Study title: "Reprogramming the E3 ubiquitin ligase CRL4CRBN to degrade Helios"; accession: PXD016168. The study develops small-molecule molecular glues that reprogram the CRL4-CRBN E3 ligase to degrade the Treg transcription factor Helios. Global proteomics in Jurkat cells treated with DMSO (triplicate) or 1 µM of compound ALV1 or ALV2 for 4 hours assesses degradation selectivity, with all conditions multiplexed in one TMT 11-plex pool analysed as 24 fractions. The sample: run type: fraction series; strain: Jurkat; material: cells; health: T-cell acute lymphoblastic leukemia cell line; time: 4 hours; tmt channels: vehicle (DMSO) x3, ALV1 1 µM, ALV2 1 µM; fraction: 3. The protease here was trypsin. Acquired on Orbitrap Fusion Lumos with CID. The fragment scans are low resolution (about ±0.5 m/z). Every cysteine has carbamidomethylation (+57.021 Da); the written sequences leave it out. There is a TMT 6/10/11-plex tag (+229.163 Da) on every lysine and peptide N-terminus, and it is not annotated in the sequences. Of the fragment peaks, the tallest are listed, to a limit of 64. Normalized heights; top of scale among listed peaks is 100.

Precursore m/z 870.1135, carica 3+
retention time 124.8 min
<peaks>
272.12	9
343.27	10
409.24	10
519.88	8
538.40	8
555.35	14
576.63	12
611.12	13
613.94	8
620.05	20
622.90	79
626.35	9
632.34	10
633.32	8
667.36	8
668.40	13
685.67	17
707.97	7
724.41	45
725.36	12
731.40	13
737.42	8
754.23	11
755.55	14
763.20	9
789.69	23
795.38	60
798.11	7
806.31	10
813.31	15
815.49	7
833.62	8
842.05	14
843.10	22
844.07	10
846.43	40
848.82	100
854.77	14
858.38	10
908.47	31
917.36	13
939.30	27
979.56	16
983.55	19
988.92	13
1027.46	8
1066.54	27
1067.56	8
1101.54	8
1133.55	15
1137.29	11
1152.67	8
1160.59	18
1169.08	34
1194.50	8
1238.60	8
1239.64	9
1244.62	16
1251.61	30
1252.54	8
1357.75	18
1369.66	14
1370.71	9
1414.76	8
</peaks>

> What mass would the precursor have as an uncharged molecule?
By the relation M = (m/z − 1.00728) × 3, M is 2607.319 Da.

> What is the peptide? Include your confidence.
LPDLSLDNM[Oxidation]IGQSAIAGEEHPR
Confidence: 0.99

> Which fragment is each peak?
b9++ at 622.90 | y7+ at 795.38 | y6+ at 724.41 | b20++ at 1169.08 | y8+ at 908.47 | y12+ at 1251.61 | y10+ at 1066.54 | b7+ at 983.55 | b10+ at 1357.75 | y19+++ at 685.67 | y9+ at 979.56 | b9+ at 1244.62 | y15++ at 813.31 | y21++ at 1133.55 | b5+ at 755.55 | b3+ at 555.35 | b14-H2O++ at 842.05 | b4+ at 668.40 | y6+ iso1 at 725.36 | b1+ at 343.27 | y3+ at 409.24 | y12++ at 626.35 | y2+ at 272.12 | y11+ at 1194.50 | y5+ at 667.36 | b5-H2O+ at 737.42 | y12+ iso1 at 1252.54 | b11+ at 1414.76 | y4+ at 538.40 | y10+ iso1 at 1067.56 | b13++ at 815.49 | b11++ at 707.97

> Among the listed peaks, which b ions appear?
b1, b3, b4, b5, b7, b9, b10, b11, b13 and b20.